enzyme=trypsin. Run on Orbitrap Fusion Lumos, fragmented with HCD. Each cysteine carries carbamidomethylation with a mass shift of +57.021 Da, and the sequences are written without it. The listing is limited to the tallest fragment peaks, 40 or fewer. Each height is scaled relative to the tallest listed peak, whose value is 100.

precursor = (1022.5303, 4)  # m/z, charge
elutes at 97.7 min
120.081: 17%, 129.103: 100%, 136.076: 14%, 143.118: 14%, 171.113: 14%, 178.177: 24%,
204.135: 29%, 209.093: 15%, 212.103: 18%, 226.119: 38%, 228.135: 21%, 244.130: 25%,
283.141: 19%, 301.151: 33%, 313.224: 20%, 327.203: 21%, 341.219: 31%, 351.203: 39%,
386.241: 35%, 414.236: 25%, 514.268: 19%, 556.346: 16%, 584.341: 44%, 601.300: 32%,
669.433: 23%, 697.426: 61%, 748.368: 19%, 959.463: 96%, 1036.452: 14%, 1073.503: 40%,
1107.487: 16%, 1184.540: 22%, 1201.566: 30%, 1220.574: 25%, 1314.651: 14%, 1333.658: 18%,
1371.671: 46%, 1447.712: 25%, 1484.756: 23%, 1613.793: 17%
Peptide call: DKGIGLIPTVNSPGHMDAILNAMKELGIQNPNFSYFGK (good)
Mods: none
Molecular formula: C183H288N48O54S2
Monoisotopic mass: 4086.0707 Da
Error: +5.2 ppm
Backbone bonds with an ion: 17 of 37
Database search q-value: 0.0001
Neutral mass: 4086.092 Da
Annotated peaks: 204.135 [y2 +GK]; 351.203 [y3 +F]; 514.268 [y4 +Y]; 601.300 [y5 +S]; 748.368 [y6 +F]; 959.463 [y8 +PN]; 1073.503 [y9 +N]; 1201.566 [y10 +Q]; 1314.651 [y11 +I]; 1371.671 [y12 +G]; 1484.756 [y13 +L]; 1613.793 [y14 +E]; 244.130 [b2 +DK]; 301.151 [b3 +G]; 414.236 [b4 +I]; 584.341 [b6 +GL]; 697.426 [b7 +I]; 129.103 [y1-18]; 1184.540 [y10-17]; 226.119 [b2-18]; 283.141 [b3-18]; 386.241 [a4]; 556.346 [a6]; 669.433 [a7]; 143.118 [int(GI-28)]; 171.113 [int(GI)]; 212.103 [int(NP)]; 228.135 [int(LN)]; 341.219 [int(ILN)]; 120.081 [Imm-F]; 136.076 [Imm-Y]